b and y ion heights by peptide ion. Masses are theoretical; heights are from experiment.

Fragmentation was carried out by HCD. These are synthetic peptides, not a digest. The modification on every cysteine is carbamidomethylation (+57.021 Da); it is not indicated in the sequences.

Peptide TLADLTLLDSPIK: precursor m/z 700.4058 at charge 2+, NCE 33
147.113 599 y1
215.139 575 b2
286.176 999 b3
357.250 746 y3
401.203 834 b4
785.477 150 y7
1043.562 169 b10
1185.672 95 y11

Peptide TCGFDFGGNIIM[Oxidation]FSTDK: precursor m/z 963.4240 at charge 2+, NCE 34
147.113 715 y1
262.140 328 y2
319.107 999 b3
363.187 411 y3
450.219 474 y4
597.288 439 y5
744.323 424 y6
1198.577 247 y11

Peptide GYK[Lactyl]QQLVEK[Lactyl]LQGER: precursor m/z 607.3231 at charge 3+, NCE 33
175.119 551 y1
181.095 34 y3++
211.108 29 b3++
275.137 88 b4++
301.666 37 y5++
304.162 86 y2
339.166 72 b5++
361.183 415 y3
421.208 328 b3
489.242 543 y4
549.267 135 b4
602.326 618 y5
677.325 251 b5
790.409 196 b6
802.442 452 y6
889.478 65 b7
931.484 999 y7
1018.520 52 b8
1030.553 395 y8
1143.637 45 y9

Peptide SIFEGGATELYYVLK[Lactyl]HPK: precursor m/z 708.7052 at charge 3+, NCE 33
147.113 268 y1
201.123 826 b2
244.166 623 y2
348.192 141 b3
381.224 571 y3
581.341 447 y4
694.425 555 y5
763.362 53 b8
793.493 602 y6
824.441 307 y14++
888.962 117 y15++
956.556 999 y7
962.496 69 y16++
1119.620 942 y8
1232.704 452 y9
1361.746 241 y10
1462.794 139 y11
1647.874 82 y14

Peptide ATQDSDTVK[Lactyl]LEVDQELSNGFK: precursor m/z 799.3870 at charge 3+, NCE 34
147.113 356 y1
173.092 139 b2
294.181 110 y2
351.203 183 y3
416.178 116 b4
465.246 284 y4
503.210 92 b5
509.738 136 b9++
552.278 612 y5
665.362 439 y6
719.284 141 b7
794.404 408 y7
818.353 313 b8
922.463 425 y8
1018.469 217 b9
1037.490 999 y9
1136.558 489 y10
1260.595 79 b11
1265.601 475 y11
1378.685 281 y12
1578.801 105 y13

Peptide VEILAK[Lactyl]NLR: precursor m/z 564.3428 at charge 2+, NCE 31
175.119 395 y1
229.118 999 b2
288.203 75 y2
301.685 9 y4++
337.203 20 y5++
342.202 237 b3
393.745 77 y6++
402.246 99 y3
450.287 45 y7++
455.286 21 b4
602.362 261 y4
673.399 721 y5
726.440 4 b6
786.483 624 y6
840.483 9 b7
899.567 541 y7
953.567 4 b8
1028.610 87 y8